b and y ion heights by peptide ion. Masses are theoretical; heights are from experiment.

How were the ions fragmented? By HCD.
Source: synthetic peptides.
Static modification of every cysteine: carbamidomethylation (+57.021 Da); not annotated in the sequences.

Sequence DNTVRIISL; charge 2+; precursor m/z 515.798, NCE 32
132.102,"649" y1+
219.134,"999" y2+
230.077,"310" b2+
293.651,"60" b5++
331.125,"80" b3+
586.294,"380" b5+
601.403,"280" y5+
699.378,"470" b6+
801.519,"420" y7+
812.462,"480" b7+
899.495,"160" b8+

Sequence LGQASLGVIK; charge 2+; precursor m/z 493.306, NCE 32
147.113,"170" y1+
171.113,"250" b2+
260.197,"250" y2+
299.171,"270" b3+
359.265,"50" y3+
370.208,"50" b4+
408.253,"50" y8++
416.287,"370" y4+
457.241,"10" b5+
529.371,"150" y5+
616.403,"539" y6+
687.440,"929" y7+
726.414,"30" b8+
815.499,"230" y8+
872.520,"999" y9+

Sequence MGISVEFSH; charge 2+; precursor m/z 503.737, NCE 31
156.077,"589" y1+
189.069,"529" b2+
243.109,"380" y2+
302.153,"170" b3+
309.648,"20" y5++
389.185,"60" b4+
390.177,"280" y3+
409.706,"40" y7++
519.220,"310" y4+
618.288,"280" y5+
705.320,"999" y6+
818.404,"130" y7+
875.426,"490" y8+

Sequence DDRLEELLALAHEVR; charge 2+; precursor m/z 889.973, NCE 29
175.119,"120" y1+
274.187,"230" y2+
387.162,"50" b3+
403.230,"10" y3+
540.289,"20" y4+
611.326,"40" y5+
629.289,"60" b5+
688.862,"30" b12++
724.410,"30" y6+
753.383,"70" b13++
758.332,"40" b6+
774.946,"430" y13++
795.447,"50" y7+
802.918,"40" b14++
832.460,"999" y14++
871.416,"20" b7+
908.531,"50" y8+
984.500,"20" b8+
1021.615,"60" y9+
1055.537,"20" b9+
1150.658,"60" y10+
1168.621,"20" b10+
1239.658,"30" b11+
1279.700,"20" y11+
1392.785,"30" y12+
1505.759,"80" b13+
1604.828,"20" b14+

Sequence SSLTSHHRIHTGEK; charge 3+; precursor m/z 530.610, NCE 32
147.113,"140" y1+
175.071,"170" b2+
276.155,"40" y2+
288.155,"30" b3+
333.177,"70" y3+
389.203,"40" b4+
420.738,"40" y7++
434.225,"110" y4+
489.267,"170" y8++
557.797,"150" y9++
571.283,"70" y5+
578.802,"120" b10++
601.313,"380" y10++
651.837,"999" y11++
684.367,"40" y6+
708.379,"639" y12++
722.358,"160" b13++
751.895,"230" y13++
840.469,"40" y7+
977.528,"70" y8+